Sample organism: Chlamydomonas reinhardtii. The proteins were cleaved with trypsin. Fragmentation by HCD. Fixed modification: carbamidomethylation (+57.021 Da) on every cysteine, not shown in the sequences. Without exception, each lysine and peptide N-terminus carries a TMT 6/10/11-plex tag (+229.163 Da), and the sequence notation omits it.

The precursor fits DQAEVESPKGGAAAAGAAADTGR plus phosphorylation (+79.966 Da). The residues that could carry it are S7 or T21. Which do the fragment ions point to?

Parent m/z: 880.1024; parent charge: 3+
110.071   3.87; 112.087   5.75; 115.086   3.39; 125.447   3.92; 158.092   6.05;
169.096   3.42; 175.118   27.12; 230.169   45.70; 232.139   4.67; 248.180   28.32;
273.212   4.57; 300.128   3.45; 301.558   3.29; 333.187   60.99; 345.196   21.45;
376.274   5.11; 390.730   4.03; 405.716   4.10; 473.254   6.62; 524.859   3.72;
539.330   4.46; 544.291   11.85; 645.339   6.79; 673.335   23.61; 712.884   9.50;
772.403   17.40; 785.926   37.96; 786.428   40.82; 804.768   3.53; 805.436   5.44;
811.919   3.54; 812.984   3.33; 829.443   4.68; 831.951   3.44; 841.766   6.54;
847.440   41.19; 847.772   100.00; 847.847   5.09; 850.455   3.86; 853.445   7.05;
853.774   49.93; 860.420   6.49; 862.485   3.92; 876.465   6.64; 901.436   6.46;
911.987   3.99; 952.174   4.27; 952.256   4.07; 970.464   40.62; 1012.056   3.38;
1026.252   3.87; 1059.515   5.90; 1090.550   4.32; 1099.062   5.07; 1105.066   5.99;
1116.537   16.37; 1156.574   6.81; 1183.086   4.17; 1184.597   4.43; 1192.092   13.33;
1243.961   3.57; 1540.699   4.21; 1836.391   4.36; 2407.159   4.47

S7 carries the modification: DQAEVES[Phospho]PKGGAAAAGAAADTGR. A modification at S7 accounts for y3 at 333.187, y16(2+) at 785.926 and y14 at 1116.537, whereas one at T21 does not.

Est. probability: 99%
Assigned peaks:
R-NH3 immonium	112.087
y1-NH3	158.092
y1	175.118
cleaved tag	230.169
y2	232.139
y3	333.187
b1	345.196
b2	473.254
b3	544.291
a4	645.339
b4	673.335
b9-H3PO4(2+)	712.884
b5	772.403
y16(2+)	785.926
y16(2+) 13C	786.428
b12-H3PO4(2+)	805.436
precursor-H3PO4(3+)	847.440
precursor-H3PO4(3+) 13C	847.772
y10	860.420
b14-H3PO4(2+)	876.465
b6	901.436
b15-H3PO4(2+)	911.987
b7-H3PO4	970.464
y13	1059.515
y14	1116.537
b21	2407.159